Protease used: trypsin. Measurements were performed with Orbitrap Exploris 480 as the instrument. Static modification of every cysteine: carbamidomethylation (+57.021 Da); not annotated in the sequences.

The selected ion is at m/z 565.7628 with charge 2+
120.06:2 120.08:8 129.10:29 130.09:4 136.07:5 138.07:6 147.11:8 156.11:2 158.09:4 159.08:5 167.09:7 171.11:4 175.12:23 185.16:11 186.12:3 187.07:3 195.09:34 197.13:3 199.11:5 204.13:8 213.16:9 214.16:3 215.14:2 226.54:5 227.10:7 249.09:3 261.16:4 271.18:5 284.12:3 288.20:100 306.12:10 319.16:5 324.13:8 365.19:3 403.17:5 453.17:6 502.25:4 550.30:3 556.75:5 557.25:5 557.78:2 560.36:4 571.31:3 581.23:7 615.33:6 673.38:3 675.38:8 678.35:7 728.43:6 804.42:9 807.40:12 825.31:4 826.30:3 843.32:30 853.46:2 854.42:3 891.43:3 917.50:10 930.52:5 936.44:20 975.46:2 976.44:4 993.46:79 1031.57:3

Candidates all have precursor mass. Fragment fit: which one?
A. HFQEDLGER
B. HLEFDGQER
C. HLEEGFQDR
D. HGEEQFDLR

Pick D, HGEEQFDLR. Matched b and y ions: 2 for A, 2 for B, 2 for C and 11 for D.

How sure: 99%
Peak assignments:
175.12 y1
288.20 y2
678.35 y5
807.40 y6
936.44 y7
993.46 y8
195.09 b2
324.13 b3
453.17 b4
581.23 b5
843.32 b7
158.09 y1-NH3
271.18 y2-NH3
975.46 y8-H2O
306.12 b3-H2O
825.31 b7-H2O
826.30 b7-NH3
167.09 a2
556.75 prec-H2O(2+)
557.25 prec-NH3(2+)
159.08 GE-CO internal
187.07 GE internal
120.08 immonium F